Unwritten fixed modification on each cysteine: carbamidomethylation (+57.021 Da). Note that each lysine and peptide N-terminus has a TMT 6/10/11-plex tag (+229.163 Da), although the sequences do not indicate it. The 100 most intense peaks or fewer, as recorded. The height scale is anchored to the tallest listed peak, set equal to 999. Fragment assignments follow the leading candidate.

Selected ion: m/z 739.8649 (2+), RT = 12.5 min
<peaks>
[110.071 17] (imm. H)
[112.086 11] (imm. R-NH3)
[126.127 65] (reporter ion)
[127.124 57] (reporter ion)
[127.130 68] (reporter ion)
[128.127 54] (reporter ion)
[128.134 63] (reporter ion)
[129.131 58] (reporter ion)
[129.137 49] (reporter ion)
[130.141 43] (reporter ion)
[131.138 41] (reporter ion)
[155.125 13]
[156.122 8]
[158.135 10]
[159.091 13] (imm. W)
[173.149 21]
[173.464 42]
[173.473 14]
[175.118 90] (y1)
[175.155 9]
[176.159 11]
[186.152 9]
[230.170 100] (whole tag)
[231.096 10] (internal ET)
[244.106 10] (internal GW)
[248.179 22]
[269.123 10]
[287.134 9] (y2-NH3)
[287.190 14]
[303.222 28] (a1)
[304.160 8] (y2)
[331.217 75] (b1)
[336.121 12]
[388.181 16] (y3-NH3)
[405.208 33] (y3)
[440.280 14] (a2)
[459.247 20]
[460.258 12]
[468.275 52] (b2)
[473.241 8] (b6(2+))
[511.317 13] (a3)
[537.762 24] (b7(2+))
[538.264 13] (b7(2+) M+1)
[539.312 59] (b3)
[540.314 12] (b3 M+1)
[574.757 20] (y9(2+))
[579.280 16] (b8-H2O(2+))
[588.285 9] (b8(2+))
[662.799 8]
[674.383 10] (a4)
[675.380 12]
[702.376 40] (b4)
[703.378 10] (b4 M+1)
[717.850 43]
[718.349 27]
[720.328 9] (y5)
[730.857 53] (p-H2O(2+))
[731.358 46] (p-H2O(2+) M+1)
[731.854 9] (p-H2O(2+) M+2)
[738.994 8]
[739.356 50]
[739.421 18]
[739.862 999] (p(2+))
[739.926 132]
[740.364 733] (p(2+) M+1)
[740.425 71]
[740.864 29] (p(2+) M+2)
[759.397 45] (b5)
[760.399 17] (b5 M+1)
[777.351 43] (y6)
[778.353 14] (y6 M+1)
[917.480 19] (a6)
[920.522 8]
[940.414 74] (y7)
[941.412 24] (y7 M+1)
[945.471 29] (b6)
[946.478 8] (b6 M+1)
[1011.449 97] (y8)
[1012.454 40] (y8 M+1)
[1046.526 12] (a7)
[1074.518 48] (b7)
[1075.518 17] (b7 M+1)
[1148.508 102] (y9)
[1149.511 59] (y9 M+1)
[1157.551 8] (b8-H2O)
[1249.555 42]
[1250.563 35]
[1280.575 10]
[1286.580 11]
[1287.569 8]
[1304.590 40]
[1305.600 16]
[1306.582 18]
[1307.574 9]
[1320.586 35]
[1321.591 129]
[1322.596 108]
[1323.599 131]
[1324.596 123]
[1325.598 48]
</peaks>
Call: THAYGWETER - 99%
Modified residues: only the fixed ones; Theoretical neutral mass: 1477.7153 Da; Mass error: -0.0 ppm; Explained intensity: 73%; Backbone bonds with an ion: 9 of 9; Stretches of unproven order: none

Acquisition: The sample material stems from Thermochaetoides thermophila. Sample conditions: strain: CGMCC 3.17990; material: mycelium; medium: CCM medium; time: 3 days growth; temperature: 30, 50 and 55 °C mixed in one TMT set; fraction: 10. Digestion: trypsin. Tandem mass spectra were obtained on Q Exactive Plus by means of HCD fragmentation.